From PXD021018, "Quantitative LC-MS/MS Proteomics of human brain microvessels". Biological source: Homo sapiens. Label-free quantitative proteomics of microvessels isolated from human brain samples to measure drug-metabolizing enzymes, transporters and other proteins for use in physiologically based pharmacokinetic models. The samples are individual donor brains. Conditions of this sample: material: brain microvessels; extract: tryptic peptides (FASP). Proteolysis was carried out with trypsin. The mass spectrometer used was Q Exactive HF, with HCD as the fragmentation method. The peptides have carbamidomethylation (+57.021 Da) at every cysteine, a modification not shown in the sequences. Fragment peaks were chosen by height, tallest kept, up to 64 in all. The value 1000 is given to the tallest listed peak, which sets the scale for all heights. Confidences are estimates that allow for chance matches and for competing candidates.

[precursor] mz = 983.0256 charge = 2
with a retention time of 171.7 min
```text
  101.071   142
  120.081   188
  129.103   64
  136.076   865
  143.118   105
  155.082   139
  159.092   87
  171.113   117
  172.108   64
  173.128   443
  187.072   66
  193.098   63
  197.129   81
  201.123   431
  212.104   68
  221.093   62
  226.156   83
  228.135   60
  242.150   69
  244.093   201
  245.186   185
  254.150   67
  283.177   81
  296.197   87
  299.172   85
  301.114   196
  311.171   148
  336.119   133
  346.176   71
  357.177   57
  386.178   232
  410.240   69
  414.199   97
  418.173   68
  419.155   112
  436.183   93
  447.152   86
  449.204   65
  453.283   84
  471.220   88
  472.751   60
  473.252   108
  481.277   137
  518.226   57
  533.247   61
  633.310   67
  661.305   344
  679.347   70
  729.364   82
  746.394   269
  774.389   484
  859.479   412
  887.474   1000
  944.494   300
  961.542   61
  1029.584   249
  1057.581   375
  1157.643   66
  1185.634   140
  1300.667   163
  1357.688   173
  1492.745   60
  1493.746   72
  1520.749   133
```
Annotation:
245.186 → y2
386.178 → b3
533.247 → b4
661.305 → b5
774.389 → b6
887.474 → b7
944.494 → b8
472.751 → b8++
1057.581 → b9
1185.634 → b10
1300.667 → b11
1357.688 → b12
679.347 → b12++
1520.749 → b13
633.310 → a5
746.394 → a6
859.479 → a7
1029.584 → a9
1157.643 → a10
1492.745 → a13
143.118 → int IG-CO
171.113 → int IG
173.128 → int LS-CO
193.098 → int GY-CO
201.123 → int LS
221.093 → int GY
242.150 → int QL
244.093 → int QD
299.172 → int GIQ
301.114 → int QDG
336.119 → int DGY
357.177 → int IQD
414.199 → int GIQD
449.204 → int DGYL
101.071 → imm(Q)
120.081 → imm(F)
136.076 → imm(Y)
1493.746 → a13 13C
Likeliest peptide: RNDFQLIGIQDGYLSLL
Confidence: very strong, 99%
Modifications: none | Chemical formula: C89H141N23O27 | Calculated monoisotopic mass: 1964.0367 Da | Precursor error: -0.0 ppm | Explained intensity: 79% | Measured neutral mass: 1964.037 Da | Residues whose order the peaks leave open: R1-D3, L14-S15